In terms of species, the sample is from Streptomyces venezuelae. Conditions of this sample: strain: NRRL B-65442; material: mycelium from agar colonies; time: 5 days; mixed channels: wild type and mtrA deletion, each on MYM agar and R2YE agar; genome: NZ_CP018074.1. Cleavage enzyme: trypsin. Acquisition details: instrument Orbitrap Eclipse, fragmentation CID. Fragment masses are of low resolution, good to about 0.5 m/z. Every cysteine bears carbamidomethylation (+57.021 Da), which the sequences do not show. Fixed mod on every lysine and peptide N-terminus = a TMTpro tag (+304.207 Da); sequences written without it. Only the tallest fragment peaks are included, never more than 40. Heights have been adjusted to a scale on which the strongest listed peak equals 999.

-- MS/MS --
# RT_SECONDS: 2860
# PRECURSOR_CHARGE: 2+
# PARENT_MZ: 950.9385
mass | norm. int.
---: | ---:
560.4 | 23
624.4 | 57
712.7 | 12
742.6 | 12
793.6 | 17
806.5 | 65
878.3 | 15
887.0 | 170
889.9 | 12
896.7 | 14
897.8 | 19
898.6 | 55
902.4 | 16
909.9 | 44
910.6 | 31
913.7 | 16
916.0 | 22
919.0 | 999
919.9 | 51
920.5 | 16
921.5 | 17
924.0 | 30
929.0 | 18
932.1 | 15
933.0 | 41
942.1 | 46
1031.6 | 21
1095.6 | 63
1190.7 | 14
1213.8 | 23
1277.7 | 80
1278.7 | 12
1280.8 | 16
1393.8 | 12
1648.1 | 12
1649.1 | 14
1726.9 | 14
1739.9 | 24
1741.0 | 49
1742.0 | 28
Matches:
#1 GM[+15.9949]DSPTADIANM[+15.9949]GER (90%)
Intensity explained: 15% | Cleavages seen: 2 of 14 | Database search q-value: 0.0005 | From protein: Probable cytosol aminopeptidase (pepA, A0A5P2BC10) | Protein positions: 436-450 | Observed mass: 1899.862 Da | Residues the ladder does not order: G1-D3, S4-D8, I9-R15
Ion assignments: 806.5 [y7], 1277.7 [y12], 624.4 [b3], 1095.6 [b8], 942.1 [prec-H2O++], 1278.7 [y12 13C]